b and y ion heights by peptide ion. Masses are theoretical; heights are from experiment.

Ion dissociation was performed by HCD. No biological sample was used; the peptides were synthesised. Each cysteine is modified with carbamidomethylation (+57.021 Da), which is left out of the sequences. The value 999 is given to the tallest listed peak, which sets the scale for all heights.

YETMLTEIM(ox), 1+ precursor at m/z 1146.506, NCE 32
166.053	529	y1
279.137	789	y2
293.113	440	b2
394.161	999	b3
509.228	210	y4
525.201	70	b4
638.285	140	b5
868.376	140	b7

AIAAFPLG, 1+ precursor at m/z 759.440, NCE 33
185.128	140	b2
189.123	60	y2
256.166	579	b3
286.176	999	y3
327.203	539	b4
433.245	220	y4
474.271	70	b5
571.324	30	b6

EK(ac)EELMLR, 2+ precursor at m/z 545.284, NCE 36
175.119	350	y1
288.203	200	y2
300.155	110	b2
419.243	320	y3
532.328	390	y4
661.370	539	y5
790.413	999	y6
960.518	50	y7

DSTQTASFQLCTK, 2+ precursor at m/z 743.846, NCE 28
147.113	190	y1
203.066	100	b2
248.160	190	y2
304.114	70	b3
408.191	380	y3
432.173	70	b4
521.275	350	y4
533.220	200	b5
604.257	70	b6
642.816	80	y11++
649.334	230	y5
796.402	330	y6
883.434	919	y7
954.471	849	y8
1055.519	999	y9
1183.578	150	y10

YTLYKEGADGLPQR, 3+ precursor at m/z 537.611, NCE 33
175.119	150	y1
200.619	190	y3++
265.118	230	b2
303.178	50	y2
378.202	40	b3
400.230	999	y3
513.314	40	y4
535.783	519	y10++
541.266	10	b4
570.336	430	y5
617.315	320	y11++
673.857	210	y12++
685.363	170	y6
724.381	180	y13++
756.400	80	y7
813.421	390	y8
926.462	10	b8
942.464	440	y9
1070.559	120	y10
1098.510	30	b10
1233.622	40	y11

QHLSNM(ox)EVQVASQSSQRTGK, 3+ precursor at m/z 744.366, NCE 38
147.113	30	y1
204.134	30	y2
266.125	160	b2
305.182	50	y3
364.163	80	b6++
379.209	150	b3
382.206	10	y7++
428.685	160	b7++
461.283	90	y4
478.219	80	b8++
489.752	90	y9++
525.270	80	y10++
542.248	20	b9++
574.805	20	y11++
580.284	60	b5
589.342	90	y5
638.834	20	y12++
676.374	260	y6
727.319	70	b6
763.406	629	y7
856.362	260	b7
891.464	280	y8
955.430	160	b8
978.496	889	y9
983.487	20	y18++
1049.533	999	y10
1083.489	80	b9
1148.602	420	y11
1276.660	260	y12
1375.729	30	y13